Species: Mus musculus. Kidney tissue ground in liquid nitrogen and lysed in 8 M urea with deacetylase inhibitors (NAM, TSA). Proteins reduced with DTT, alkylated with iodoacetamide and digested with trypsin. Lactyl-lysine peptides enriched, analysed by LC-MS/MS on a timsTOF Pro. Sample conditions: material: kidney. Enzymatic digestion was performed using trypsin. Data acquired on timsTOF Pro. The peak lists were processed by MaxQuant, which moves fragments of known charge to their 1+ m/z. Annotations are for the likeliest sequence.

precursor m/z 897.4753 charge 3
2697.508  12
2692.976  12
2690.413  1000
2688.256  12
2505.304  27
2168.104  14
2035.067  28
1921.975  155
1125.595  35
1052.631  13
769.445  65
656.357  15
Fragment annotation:
1125.595: y10
1921.975: y17
2035.067: y18
656.357: b6
769.445: b7
2690.413: prec
Best candidate: IAAGEK(hib)IPLSQEEIPLQGHAFEAR
Chance of being right: 0.35
Other contenders: another sequence or form (prob. 0.65)